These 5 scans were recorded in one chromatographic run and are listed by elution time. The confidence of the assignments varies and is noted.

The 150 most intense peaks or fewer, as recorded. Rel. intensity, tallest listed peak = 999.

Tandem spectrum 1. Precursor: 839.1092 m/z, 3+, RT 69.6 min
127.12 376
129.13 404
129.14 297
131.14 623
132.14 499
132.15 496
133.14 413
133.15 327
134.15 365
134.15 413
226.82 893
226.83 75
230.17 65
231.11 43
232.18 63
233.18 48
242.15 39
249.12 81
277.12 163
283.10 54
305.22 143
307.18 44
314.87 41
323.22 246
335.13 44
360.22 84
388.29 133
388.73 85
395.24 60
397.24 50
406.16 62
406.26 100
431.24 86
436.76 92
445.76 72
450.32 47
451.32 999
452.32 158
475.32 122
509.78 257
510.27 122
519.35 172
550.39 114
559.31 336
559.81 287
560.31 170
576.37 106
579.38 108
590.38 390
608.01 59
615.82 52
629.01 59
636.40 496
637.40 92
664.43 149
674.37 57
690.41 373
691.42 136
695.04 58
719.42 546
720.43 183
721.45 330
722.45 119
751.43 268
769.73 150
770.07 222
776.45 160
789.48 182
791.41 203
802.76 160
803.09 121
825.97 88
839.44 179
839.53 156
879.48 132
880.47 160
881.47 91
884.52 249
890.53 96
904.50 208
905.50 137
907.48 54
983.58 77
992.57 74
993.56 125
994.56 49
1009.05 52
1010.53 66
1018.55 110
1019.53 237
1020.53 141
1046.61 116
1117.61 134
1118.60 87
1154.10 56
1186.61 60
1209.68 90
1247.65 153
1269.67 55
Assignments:
451.32	y1
579.38	y2
636.40	y3
751.43	y4
880.47	y5
993.56	y6
1269.67	y8
406.26	b1
519.35	b2
590.38	b3
719.42	b4
776.45	b5
904.50	b6
1018.55	b7
1117.61	b8
406.16	int(EFE)
305.22	tag ion
127.12	reporter
129.13	reporter
129.14	reporter
131.14	reporter
132.14	reporter
132.15	reporter
133.14	reporter
133.15	reporter
134.15	reporter
134.15	reporter
452.32	y1 M+1
637.40	y3 M+1
720.43	b4 M+1
881.47	y5 M+1
905.50	b6 M+1
994.56	y6 M+1
1118.60	b8 M+1
Candidate peptides:
#1 (tmtpro)-TLAEGQNVEFEIQ(deam)DGQK(tmtpro), probability 90%

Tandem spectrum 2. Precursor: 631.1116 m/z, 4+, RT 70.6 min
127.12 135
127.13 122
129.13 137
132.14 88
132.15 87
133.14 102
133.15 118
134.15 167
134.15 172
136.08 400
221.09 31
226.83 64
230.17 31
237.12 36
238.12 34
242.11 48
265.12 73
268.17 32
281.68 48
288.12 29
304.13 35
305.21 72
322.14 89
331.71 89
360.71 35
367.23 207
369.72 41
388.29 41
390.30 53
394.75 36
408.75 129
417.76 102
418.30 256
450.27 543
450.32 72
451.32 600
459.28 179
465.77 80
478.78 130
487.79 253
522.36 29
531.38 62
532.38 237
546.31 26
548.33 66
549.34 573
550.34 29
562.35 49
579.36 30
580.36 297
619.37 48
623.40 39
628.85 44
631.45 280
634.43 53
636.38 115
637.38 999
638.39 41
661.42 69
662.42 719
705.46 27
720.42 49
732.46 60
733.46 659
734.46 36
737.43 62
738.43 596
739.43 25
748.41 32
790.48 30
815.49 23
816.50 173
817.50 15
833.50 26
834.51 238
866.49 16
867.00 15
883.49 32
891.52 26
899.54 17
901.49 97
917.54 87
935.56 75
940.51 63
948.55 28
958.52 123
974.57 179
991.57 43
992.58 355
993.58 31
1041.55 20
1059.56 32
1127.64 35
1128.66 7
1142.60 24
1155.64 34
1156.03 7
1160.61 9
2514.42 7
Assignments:
451.32	y1
580.36	y2
637.38	y3
738.43	y4
369.72	y4 2+
901.49	y5
958.52	y6
1059.56	y7
1160.61	y8
891.52	b11 2+
562.35	y2-H2O
281.68	y2-H2O 2+
619.37	y3-H2O
720.42	y4-H2O
360.71	y4-H2O 2+
883.49	y5-H2O
940.51	y6-H2O
1041.55	y7-H2O
1142.60	y8-H2O
579.36	b5-H2O 2+
288.12	int(TGE)
304.13	int(TGY-H2O)
322.14	int(TGY)
136.08	imm(Y)
305.21	tag ion
127.12	reporter
127.13	reporter
129.13	reporter
132.14	reporter
132.15	reporter
133.14	reporter
133.15	reporter
134.15	reporter
134.15	reporter
638.39	y3 M+1
739.43	y4 M+1
Candidate peptides:
#1 (tmtpro)-GHK(tmtpro)IMIATTGYTGEK(tmtpro) via the M+2 peak, probability 90%

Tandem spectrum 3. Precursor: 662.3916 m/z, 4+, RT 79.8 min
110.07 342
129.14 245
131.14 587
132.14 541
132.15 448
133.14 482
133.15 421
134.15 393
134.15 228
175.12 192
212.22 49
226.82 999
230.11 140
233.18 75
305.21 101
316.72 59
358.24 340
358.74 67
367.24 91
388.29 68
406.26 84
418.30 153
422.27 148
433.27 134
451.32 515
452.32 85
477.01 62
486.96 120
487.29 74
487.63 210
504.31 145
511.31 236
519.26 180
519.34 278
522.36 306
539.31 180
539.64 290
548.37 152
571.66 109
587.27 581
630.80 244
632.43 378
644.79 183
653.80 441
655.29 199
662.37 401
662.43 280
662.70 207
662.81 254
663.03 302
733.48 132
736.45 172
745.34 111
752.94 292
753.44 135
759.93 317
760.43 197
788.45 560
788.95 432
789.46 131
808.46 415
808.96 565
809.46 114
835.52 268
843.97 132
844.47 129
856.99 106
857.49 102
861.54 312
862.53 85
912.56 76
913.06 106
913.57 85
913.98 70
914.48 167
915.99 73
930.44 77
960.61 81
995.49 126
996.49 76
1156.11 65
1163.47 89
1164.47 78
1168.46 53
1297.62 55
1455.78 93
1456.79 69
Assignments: no assignments
Candidate peptides: unidentified

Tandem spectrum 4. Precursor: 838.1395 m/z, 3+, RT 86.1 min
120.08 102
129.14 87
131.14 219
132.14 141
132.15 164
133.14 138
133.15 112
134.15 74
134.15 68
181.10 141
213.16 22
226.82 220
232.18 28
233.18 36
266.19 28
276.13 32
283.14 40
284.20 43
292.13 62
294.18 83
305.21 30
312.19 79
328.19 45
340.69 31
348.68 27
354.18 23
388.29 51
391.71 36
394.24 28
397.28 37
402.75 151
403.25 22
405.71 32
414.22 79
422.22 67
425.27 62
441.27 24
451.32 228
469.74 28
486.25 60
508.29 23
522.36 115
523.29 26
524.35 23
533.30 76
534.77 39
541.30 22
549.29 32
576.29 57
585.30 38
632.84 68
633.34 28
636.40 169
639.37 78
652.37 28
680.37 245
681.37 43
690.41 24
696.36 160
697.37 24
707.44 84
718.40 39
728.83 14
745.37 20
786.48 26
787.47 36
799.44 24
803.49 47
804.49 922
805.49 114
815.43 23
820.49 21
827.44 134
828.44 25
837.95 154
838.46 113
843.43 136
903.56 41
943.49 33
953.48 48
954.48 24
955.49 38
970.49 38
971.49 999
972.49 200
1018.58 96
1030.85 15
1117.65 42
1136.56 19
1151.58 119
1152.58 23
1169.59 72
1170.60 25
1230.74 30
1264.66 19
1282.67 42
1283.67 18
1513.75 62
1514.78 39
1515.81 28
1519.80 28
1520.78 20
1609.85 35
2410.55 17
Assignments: no assignments
Candidate peptides: unknown

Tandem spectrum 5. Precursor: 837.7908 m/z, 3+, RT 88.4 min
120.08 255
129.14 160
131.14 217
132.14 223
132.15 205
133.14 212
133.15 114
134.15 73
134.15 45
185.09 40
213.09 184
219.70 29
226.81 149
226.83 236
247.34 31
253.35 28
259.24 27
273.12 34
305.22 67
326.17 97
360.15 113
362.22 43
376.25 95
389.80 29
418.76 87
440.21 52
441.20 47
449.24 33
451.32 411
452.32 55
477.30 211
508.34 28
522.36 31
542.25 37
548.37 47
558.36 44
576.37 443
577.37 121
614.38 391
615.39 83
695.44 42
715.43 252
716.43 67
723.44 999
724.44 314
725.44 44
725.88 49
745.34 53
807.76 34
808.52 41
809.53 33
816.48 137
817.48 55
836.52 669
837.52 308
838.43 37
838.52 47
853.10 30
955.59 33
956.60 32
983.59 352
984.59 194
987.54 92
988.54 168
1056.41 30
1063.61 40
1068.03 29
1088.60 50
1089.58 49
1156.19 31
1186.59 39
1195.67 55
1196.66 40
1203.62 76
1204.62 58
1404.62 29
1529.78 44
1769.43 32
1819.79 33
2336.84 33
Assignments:
451.32	y1
614.38	y2
715.43	y3
816.48	y4
987.54	y6
1088.60	y7
1203.62	y8
376.25	b1
477.30	b2
576.37	b3
723.44	b4
983.59	b6
1195.67	b8
1186.59	y8-NH3
558.36	b3-H2O
548.37	a3
695.44	a4
955.59	a6
185.09	int(PD-CO)
213.09	int(PD)
273.12	int(TGN)
326.17	int(PDL)
360.15	int(FPD)
441.20	int(PDLN(deam))
542.25	int(PDLN(deam)T)
120.08	imm(F)
305.22	tag ion
129.14	reporter
131.14	reporter
132.14	reporter
132.15	reporter
133.14	reporter
133.15	reporter
134.15	reporter
134.15	reporter
452.32	y1 M+1
577.37	b3 M+1
615.39	y2 M+1
716.43	y3 M+1
724.44	b4 M+1
725.44	b4 M+2
817.48	y4 M+1
956.60	a6 M+1
984.59	b6 M+1
1204.62	y8 M+1
Candidate peptides:
#1 (tmtpro)-ATVFIFPDLN(deam)TGNTTYK(tmtpro), probability 55%
#2 (tmtpro)-ATVFIFPDLNTGN(deam)TTYK(tmtpro), probability 40%

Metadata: Protease used: trypsin. Run on Orbitrap Fusion Lumos.